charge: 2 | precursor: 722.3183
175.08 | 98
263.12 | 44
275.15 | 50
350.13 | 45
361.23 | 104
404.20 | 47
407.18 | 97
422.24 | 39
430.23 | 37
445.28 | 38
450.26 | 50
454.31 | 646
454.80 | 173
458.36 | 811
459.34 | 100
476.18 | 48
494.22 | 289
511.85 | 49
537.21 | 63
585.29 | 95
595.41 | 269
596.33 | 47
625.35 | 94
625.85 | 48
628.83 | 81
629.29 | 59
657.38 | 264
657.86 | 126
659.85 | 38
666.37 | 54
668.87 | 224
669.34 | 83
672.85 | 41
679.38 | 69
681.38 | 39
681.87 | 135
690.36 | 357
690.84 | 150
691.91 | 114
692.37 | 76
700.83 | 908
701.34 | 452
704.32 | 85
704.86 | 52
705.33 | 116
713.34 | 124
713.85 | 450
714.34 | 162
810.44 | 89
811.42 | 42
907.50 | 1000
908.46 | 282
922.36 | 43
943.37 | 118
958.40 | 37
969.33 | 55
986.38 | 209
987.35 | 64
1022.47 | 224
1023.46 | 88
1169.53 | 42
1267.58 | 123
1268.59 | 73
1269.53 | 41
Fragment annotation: y1 +R (175.08); y3 +SV (361.23); y4 +P (458.36); y5 +H (595.41); y6 +A (666.37); y8 +SG (810.44); y9 +P (907.50); y9^2 (454.31); y10 +D (1022.47); y10^2 (511.85); y11 +M[Oxidation] (1169.53); y11^2 (585.29); y12^2 +S (628.83); y13^2 +G (657.38); b3 +[Carbamyl]-SGS (275.15); b4 +M[Oxidation] (422.24); b5 +D (537.21); b10 (986.38); b13 +PSV (1269.53); y7-H2O (705.33); y9-H2O^2 (445.28); b4-H2O (404.20); b10-NH3 (969.33); a10 (958.40); parent-H2O^2 (713.34); y4 M+1 (459.34); y5 M+1 (596.33); y8 M+1 (811.42); y9 M+1 (908.46); b10 M+1 (987.35); y10 M+1 (1023.46)
Peptide candidates:
1. [Carbamyl]-SGSM[Oxidation]DPSGAHPSVR, 70%
2. another sequence or form, 30%

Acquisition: The analysed material came from Homo sapiens. For digestion, trypsin was used. The instrument in this experiment was Orbitrap Fusion Lumos; ions were fragmented by HCD. Fragment tolerance: 0.5 m/z.